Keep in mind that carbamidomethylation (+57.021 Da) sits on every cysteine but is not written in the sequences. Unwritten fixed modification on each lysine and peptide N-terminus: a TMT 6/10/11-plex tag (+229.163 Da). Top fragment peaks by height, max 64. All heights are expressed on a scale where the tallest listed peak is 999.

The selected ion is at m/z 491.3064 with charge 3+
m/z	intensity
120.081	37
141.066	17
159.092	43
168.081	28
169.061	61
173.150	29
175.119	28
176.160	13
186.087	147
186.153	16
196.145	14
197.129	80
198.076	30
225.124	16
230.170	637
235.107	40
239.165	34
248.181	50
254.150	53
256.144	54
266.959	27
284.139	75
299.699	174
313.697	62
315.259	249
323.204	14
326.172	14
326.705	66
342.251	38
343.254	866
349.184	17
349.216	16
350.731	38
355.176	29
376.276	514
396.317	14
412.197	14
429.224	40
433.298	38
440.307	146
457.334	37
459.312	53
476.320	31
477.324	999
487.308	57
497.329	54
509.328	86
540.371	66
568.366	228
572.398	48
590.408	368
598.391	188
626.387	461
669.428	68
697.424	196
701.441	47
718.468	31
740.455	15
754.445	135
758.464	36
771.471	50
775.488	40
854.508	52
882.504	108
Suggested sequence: LPWAGQLTK [99%]
PTMs: only the fixed ones
Molecular formula: C64[13C]8H116N14[15N]2O16
Calculated monoisotopic mass: 1470.8964 Da
Mass error: +0.6 ppm
Bond coverage: 8 of 8
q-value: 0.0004
Source protein: Pre-B-cell leukemia transcription factor-interacting protein 1 (PBXIP1, Q96AQ6)
Species: Homo sapiens
Observed mass: 1470.897 Da
Order not shown by the fragments: none
Fragment matches:
120.081	37	?
141.066	17	?
159.092	43	W immonium
168.081	28	?
169.061	61	?
173.150	29	?
175.119	28	?
176.160	13	?
186.087	147	GQ internal
186.153	16	?
196.145	14	?
197.129	80	?
198.076	30	?
225.124	16	?
230.170	637	cleaved tag
235.107	40	?
239.165	34	y2++
248.181	50	?
254.150	53	?
256.144	54	PW-CO internal
266.959	27	?
284.139	75	PW internal
299.699	174	?
313.697	62	?
315.259	249	a1+
323.204	14	?
326.172	14	?
326.705	66	?
342.251	38	?
343.254	866	b1+
349.184	17	?
349.216	16	?
350.731	38	y4-H2O++
355.176	29	PWA internal
376.276	514	y1+
396.317	14	?
412.197	14	PWAG internal
429.224	40	?
433.298	38	?
440.307	146	b2+
457.334	37	?
459.312	53	y2-H2O+
476.320	31	?
477.324	999	y2+
487.308	57	?
497.329	54	?
509.328	86	?
540.371	66	?
568.366	228	?
572.398	48	y3-H2O+
590.408	368	y3+
598.391	188	a3+
626.387	461	b3+
669.428	68	a4+
697.424	196	b4+
701.441	47	y4-NH3+
718.468	31	y4+
740.455	15	?
754.445	135	b5+
758.464	36	y5-NH3+
771.471	50	?
775.488	40	y5+
854.508	52	a6+
882.504	108	b6+

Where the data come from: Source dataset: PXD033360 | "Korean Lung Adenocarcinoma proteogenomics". This one is from Homo sapiens. Proteolytic enzyme: trypsin. Instrument: Q Exactive, HCD.